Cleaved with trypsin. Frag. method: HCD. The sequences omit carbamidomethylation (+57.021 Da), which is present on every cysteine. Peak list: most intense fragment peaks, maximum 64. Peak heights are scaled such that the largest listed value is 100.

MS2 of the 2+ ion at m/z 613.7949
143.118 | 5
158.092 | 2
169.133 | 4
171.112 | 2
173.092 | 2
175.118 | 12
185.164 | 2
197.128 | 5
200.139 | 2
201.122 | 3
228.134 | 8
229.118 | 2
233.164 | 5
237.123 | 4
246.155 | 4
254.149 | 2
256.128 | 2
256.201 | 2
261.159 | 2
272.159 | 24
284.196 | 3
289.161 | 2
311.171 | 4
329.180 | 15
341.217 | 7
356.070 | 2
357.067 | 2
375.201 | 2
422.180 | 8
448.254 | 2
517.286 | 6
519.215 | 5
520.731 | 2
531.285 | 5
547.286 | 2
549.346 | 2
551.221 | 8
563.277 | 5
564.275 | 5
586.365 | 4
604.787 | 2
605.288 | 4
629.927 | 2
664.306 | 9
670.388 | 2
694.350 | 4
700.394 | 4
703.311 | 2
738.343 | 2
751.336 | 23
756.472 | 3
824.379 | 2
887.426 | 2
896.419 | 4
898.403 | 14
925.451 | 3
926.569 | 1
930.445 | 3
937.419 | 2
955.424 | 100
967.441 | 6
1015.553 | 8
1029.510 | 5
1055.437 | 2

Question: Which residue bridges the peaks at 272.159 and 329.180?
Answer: A residue mass of 57.021, that of glycine (G), matches the observed gap of 57.021.

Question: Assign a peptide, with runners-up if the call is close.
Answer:
* [Acetyl]-TKGFSLESCR (0.99)

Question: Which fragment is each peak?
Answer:
158.09 y1-17
175.12 y1
201.12 SL internal
254.15 b2-18
272.16 b2
311.17 b3-18
329.18 b3
422.18 y3
551.22 y4
563.28 b5
604.79 precursor-18^2+
664.31 y5
751.34 y6
898.40 y7
937.42 y8-18
955.42 y8

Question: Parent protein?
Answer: Calpain-1 catalytic subunit (CAPN1, P07384), residues 582 to 591.

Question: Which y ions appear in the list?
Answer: y1, y3, y4, y5, y6, y7 and y8.

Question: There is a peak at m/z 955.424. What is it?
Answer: The peak at m/z 955.424 is y8: the last 8 residues (GFSLESCR), charge 1+.